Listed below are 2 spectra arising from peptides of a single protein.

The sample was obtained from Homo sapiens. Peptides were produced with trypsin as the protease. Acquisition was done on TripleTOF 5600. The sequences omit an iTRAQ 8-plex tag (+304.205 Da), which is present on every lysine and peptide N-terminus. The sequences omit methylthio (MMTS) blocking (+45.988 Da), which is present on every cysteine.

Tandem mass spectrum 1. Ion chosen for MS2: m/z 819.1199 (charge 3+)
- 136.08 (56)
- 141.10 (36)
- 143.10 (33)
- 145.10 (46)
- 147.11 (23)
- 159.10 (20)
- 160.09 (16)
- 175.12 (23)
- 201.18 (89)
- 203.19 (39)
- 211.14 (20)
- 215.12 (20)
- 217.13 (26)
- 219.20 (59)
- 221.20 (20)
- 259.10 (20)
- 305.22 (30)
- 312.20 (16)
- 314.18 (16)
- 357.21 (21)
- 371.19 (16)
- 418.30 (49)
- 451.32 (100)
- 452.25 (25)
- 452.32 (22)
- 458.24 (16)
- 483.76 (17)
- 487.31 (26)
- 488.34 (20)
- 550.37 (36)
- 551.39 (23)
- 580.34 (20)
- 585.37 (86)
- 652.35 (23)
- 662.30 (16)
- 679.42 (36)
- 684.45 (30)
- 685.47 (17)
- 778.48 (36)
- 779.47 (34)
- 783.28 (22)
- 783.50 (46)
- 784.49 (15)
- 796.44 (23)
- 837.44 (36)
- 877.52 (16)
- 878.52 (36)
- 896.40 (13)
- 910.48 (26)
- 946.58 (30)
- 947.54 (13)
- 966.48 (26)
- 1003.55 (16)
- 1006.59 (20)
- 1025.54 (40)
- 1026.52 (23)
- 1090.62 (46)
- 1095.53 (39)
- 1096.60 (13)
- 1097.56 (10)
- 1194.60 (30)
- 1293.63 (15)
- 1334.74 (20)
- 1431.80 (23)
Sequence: M[Oxidation]SINAEEVVVGDLVEVK
Chance of being right: 0.99
Other possibilities: none close
Assigned peaks:
- 136.08 (56) = n/a
- 141.10 (36) = n/a
- 143.10 (33) = n/a
- 145.10 (46) = n/a
- 147.11 (23) = n/a
- 159.10 (20) = n/a
- 160.09 (16) = n/a
- 175.12 (23) = n/a
- 201.18 (89) = n/a
- 203.19 (39) = n/a
- 211.14 (20) = n/a
- 215.12 (20) = n/a
- 217.13 (26) = n/a
- 219.20 (59) = n/a
- 221.20 (20) = n/a
- 259.10 (20) = n/a
- 305.22 (30) = n/a
- 312.20 (16) = n/a
- 314.18 (16) = n/a
- 357.21 (21) = n/a
- 371.19 (16) = n/a
- 418.30 (49) = n/a
- 451.32 (100) = y1
- 452.25 (25) = b1
- 452.32 (22) = n/a
- 458.24 (16) = n/a
- 483.76 (17) = n/a
- 487.31 (26) = n/a
- 488.34 (20) = n/a
- 550.37 (36) = n/a
- 551.39 (23) = n/a
- 580.34 (20) = n/a
- 585.37 (86) = n/a
- 652.35 (23) = b3
- 662.30 (16) = n/a
- 679.42 (36) = y3
- 684.45 (30) = n/a
- 685.47 (17) = n/a
- 778.48 (36) = y4
- 779.47 (34) = n/a
- 783.28 (22) = n/a
- 783.50 (46) = n/a
- 784.49 (15) = n/a
- 796.44 (23) = n/a
- 837.44 (36) = b5
- 877.52 (16) = n/a
- 878.52 (36) = n/a
- 896.40 (13) = n/a
- 910.48 (26) = n/a
- 946.58 (30) = n/a
- 947.54 (13) = n/a
- 966.48 (26) = b6
- 1003.55 (16) = n/a
- 1006.59 (20) = y6
- 1025.54 (40) = n/a
- 1026.52 (23) = n/a
- 1090.62 (46) = n/a
- 1095.53 (39) = b7
- 1096.60 (13) = n/a
- 1097.56 (10) = n/a
- 1194.60 (30) = b8
- 1293.63 (15) = n/a
- 1334.74 (20) = n/a
- 1431.80 (23) = n/a

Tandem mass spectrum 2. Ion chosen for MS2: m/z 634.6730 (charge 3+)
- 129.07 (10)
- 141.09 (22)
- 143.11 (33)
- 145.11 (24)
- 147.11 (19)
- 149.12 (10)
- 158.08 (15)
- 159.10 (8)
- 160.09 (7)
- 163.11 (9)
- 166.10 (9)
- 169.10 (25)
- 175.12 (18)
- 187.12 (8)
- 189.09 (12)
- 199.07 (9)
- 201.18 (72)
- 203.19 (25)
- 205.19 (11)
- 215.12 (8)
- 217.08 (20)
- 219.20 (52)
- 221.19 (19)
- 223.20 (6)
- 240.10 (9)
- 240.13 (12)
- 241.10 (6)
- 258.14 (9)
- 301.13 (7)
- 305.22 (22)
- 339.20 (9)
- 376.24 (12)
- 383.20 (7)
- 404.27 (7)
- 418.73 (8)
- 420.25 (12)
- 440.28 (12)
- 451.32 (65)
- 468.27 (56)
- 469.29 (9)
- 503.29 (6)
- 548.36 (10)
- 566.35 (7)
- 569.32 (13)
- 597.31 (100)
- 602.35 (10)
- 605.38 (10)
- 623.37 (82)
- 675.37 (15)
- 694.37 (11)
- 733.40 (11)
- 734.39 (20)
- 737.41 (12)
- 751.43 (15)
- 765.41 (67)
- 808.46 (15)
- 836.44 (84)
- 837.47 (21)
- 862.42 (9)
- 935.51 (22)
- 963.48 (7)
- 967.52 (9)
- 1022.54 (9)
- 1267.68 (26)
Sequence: YEPAAVSEQGDK
Chance of being right: 0.99
Other possibilities: none close
Assigned peaks:
- 129.07 (10) = n/a
- 141.09 (22) = n/a
- 143.11 (33) = n/a
- 145.11 (24) = n/a
- 147.11 (19) = n/a
- 149.12 (10) = n/a
- 158.08 (15) = n/a
- 159.10 (8) = n/a
- 160.09 (7) = n/a
- 163.11 (9) = n/a
- 166.10 (9) = n/a
- 169.10 (25) = n/a
- 175.12 (18) = n/a
- 187.12 (8) = n/a
- 189.09 (12) = n/a
- 199.07 (9) = n/a
- 201.18 (72) = n/a
- 203.19 (25) = n/a
- 205.19 (11) = n/a
- 215.12 (8) = n/a
- 217.08 (20) = int. SE
- 219.20 (52) = n/a
- 221.19 (19) = n/a
- 223.20 (6) = n/a
- 240.10 (9) = n/a
- 240.13 (12) = int. PAA
- 241.10 (6) = n/a
- 258.14 (9) = int. AVS
- 301.13 (7) = n/a
- 305.22 (22) = n/a
- 339.20 (9) = int. PAAV
- 376.24 (12) = n/a
- 383.20 (7) = n/a
- 404.27 (7) = n/a
- 418.73 (8) = n/a
- 420.25 (12) = n/a
- 440.28 (12) = a1
- 451.32 (65) = y1
- 468.27 (56) = b1
- 469.29 (9) = n/a
- 503.29 (6) = n/a
- 548.36 (10) = n/a
- 566.35 (7) = y2
- 569.32 (13) = a2
- 597.31 (100) = b2
- 602.35 (10) = n/a
- 605.38 (10) = n/a
- 623.37 (82) = y3
- 675.37 (15) = n/a
- 694.37 (11) = b3
- 733.40 (11) = n/a
- 734.39 (20) = y4-NH3
- 737.41 (12) = a4
- 751.43 (15) = y4
- 765.41 (67) = b4
- 808.46 (15) = n/a
- 836.44 (84) = b5
- 837.47 (21) = n/a
- 862.42 (9) = n/a
- 935.51 (22) = b6
- 963.48 (7) = n/a
- 967.52 (9) = y6
- 1022.54 (9) = b7
- 1267.68 (26) = n/a

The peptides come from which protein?
Sodium/potassium-transporting ATPase subunit alpha-1 (ATP1A1, P05023).

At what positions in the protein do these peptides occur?
YEPAAVSEQGDK (10-21), MSINAEEVVVGDLVEVK (178-194).

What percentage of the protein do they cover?
The peptides include 29 of the 1023 residues of the protein (3%).